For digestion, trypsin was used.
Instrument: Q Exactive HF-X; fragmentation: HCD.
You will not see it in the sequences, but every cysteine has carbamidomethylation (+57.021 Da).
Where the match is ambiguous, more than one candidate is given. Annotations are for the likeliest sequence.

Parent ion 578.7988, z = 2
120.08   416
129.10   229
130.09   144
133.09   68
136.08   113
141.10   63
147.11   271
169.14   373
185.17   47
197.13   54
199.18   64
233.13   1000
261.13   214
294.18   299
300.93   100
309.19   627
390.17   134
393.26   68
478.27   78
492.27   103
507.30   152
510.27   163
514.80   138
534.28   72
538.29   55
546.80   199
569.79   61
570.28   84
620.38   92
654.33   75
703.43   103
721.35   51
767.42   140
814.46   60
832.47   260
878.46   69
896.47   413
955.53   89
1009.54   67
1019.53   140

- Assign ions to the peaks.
  * 147.11 = y1 +K
* 294.18 = y2 +F
* 393.26 = y3 +V
* 507.30 = y4 +N
* 620.38 = y5 +L
* 767.42 = y6 +M[+15.9949]
* 896.47 = y7 +E
* 1009.54 = y8 +I
* 261.13 = b2 +M[+15.9949]I
* 390.17 = b3 +E
* 129.10 = y1-H2O
* 130.09 = y1-NH3
* 832.47 = y7-CH4SO
* 878.46 = y7-H2O
* 197.13 = b2-CH4SO
* 233.13 = a2
* 546.80 = p-CH4SO 2+
* 569.79 = p-H2O 2+
* 570.28 = p-NH3 2+
* 120.08 = F immonium

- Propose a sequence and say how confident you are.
  M[+15.9949]IEM[+15.9949]LNVFK (99%)

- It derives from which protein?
  Cell division ATP-binding protein FtsE (ftsE, A0AAW9JU31, Carnobacterium maltaromaticum), residues 1 to 9.

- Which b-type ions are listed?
  b2 and b3.

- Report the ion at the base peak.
  The peak at m/z 233.13 is the ion a2, which here means the first 2 residues (MI), charge 1+, minus CO.

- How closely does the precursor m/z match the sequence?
  Compared with the calculated m/z (578.7907), the error amounts to +14.0 ppm.